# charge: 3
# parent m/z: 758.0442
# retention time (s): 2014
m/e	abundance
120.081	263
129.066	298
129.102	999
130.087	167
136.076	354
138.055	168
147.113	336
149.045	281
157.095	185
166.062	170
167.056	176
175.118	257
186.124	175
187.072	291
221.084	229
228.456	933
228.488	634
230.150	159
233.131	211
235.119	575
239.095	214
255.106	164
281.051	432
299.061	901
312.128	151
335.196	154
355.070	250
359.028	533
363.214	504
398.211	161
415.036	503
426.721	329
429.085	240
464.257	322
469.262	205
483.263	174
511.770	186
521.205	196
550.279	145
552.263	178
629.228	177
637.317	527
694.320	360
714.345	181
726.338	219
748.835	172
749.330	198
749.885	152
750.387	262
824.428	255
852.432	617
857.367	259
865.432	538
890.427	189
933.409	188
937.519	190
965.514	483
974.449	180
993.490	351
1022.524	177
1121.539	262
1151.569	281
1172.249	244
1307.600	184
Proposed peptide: SPGRPTQGALGEQQDLSNTTSK (prob. 99%)
Calculated mass: 2271.1091 Da | Precursor error: +0.7 ppm | Explained intensity: 35% | Cleavages seen: 12 of 21
Labelled peaks:
mz,ion
147.113,y(1)+
335.196,y(3)+
550.279,y(5)+
637.317,y(6)+
750.387,y(7)+
865.432,y(8)+
993.490,y(9)+
1121.539,y(10)+
1307.600,y(12)+
398.211,b(4)+
852.432,b(9)+
426.721,b(9)++
965.514,b(10)+
483.263,b(10)++
1022.524,b(11)+
511.770,b(11)++
1151.569,b(12)+
129.102,y(1)-H2O+
130.087,y(1)-NH3+
552.263,y(10)-H2O++
157.095,a(2)+
937.519,a(10)+

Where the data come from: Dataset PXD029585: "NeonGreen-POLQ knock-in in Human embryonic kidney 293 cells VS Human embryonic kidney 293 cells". Organism(s): Homo sapiens. Sample details: strain: HEK-293T; material: nuclear extract; extract: mNeonGreen-Trap immunoprecipitation. Proteins were cut into peptides with trypsin. Acquired on Orbitrap Exploris 480 with HCD.